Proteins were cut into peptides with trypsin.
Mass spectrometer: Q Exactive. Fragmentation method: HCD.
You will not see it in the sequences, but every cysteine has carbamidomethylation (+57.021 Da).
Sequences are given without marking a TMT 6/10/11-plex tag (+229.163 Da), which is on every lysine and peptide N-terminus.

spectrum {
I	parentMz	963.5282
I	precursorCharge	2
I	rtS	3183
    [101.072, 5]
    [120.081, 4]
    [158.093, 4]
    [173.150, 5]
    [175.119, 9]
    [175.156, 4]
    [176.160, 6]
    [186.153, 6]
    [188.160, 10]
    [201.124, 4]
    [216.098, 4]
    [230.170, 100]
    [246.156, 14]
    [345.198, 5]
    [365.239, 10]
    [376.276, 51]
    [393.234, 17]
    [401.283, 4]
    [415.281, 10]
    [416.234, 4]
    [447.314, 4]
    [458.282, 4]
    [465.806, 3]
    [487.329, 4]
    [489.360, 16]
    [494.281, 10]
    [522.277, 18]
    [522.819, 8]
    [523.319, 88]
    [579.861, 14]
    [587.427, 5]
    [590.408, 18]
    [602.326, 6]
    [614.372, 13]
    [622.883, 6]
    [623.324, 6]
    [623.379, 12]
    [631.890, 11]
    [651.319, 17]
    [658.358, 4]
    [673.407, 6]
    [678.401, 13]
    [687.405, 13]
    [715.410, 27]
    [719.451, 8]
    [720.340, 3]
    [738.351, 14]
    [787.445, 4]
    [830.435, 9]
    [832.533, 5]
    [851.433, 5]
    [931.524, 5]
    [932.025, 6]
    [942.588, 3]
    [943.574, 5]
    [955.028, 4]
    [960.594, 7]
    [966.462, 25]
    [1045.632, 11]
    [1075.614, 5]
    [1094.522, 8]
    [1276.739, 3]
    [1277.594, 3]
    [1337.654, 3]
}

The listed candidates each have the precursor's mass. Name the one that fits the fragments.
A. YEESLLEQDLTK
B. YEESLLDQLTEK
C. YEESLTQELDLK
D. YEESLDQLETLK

Option D, YEESLDQLETLK.

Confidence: 99%
Peak annotations: tag ion (230.170); y1 (376.276); b6 (966.462); y3 (590.408); b2 (522.277); b3 (651.319); b1 (393.234); y2 (489.360); b4 (738.351); a1 (365.239); a2 (494.281); y4 (719.451); b7 (1094.522); y6 (960.594); a3 (623.324); b5 (851.433); y7 (1075.614); y5 (832.533); immonium Q (101.072); y6-NH3 (943.574); y6-H2O (942.588); b4-H2O (720.340)